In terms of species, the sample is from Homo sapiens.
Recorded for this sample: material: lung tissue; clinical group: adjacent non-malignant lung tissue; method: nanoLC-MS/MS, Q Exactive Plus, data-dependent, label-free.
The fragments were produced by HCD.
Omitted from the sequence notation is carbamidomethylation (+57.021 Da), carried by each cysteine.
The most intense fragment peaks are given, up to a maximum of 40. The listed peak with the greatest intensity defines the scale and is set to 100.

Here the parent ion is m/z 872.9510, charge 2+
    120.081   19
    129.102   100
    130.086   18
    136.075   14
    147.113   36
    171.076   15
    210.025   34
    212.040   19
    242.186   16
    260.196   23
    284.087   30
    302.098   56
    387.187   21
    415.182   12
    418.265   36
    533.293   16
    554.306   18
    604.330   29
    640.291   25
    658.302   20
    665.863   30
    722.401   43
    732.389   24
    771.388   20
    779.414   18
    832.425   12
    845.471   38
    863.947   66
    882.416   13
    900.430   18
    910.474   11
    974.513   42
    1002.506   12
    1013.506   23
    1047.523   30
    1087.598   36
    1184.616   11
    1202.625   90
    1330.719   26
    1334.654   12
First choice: EGDLKDLELQADSAIK
How sure: 99%
Formula: C74H125N19O29; Theoretical neutral mass: 1743.8891 Da; Precursor error: -0.9 ppm; Source protein: Myosin-11 (MYH11, P35749); Organism: Homo sapiens; Neutral mass: 1743.887 Da
Fragment ions: 129.10 = y1-H2O+ | 130.09 = y1-NH3+ | 147.11 = y1+ | 242.19 = y2-H2O+ | 260.20 = y2+ | 284.09 = b3-H2O+ | 302.10 = b3+ | 387.19 = a4+ | 415.18 = b4+ | 418.27 = y4+ | 533.29 = y5+ | 604.33 = y6+ | 640.29 = b6-H2O+ | 658.30 = b6+ | 665.86 = y12++ | 722.40 = y13++ | 732.39 = y7+ | 771.39 = b7+ | 845.47 = y8+ | 863.95 = parent-H2O++ | 882.42 = b8-H2O+ | 900.43 = b8+ | 974.51 = y9+ | 1013.51 = b9+ | 1087.60 = y10+ | 1184.62 = y11-H2O+ | 1202.63 = y11+ | 1330.72 = y12+